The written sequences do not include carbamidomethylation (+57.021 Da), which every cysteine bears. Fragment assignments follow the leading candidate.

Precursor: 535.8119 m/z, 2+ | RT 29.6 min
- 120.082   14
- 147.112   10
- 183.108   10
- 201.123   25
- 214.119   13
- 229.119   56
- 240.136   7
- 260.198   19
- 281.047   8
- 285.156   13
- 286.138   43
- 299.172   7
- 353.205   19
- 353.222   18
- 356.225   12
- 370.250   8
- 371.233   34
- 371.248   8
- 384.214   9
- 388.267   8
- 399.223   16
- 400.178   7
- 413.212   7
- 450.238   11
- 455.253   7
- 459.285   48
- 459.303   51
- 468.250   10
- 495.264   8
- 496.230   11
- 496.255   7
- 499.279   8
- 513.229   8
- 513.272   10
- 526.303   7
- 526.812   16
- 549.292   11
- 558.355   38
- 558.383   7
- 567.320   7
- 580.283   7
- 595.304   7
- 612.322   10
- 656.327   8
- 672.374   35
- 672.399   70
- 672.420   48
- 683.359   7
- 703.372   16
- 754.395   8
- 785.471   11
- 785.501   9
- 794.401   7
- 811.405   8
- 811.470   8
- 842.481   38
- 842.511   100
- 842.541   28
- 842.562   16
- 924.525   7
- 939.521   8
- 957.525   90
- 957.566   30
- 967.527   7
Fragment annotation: 147.112 = y1; 201.123 = a2; 214.119 = int. NV; 229.119 = b2; 260.198 = y2; 285.156 = int. GLN; 286.138 = b3; 299.172 = int. VAQ; 371.233 = y3-NH3; 399.223 = b4; 400.178 = int. DGLN; 413.212 = int. NVAQ; 459.285 = y4; 495.264 = b5-H2O; 513.272 = b5; 526.812 = prec-H2O 2+; 558.355 = y5; 595.304 = b6-NH3; 672.399 = y6; 683.359 = b7; 785.501 = y7; 794.401 = b8-NH3; 842.511 = y8; 924.525 = b9; 939.521 = y9-H2O; 957.525 = y9
Hits:
  LDGLNVAQIK: 50%
  LDGLNVAQLK: 50%
Leucine and isoleucine cannot be told apart here.

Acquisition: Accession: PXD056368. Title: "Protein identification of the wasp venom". Experimental condition: organism: Vespa mandarinia; material: venom sac (female wasp); extract: acetone-precipitated protein, SDS-PAGE in-gel tryptic digest. For digestion, trypsin was used. The experiment used TripleTOF 5600+ as its mass spectrometer.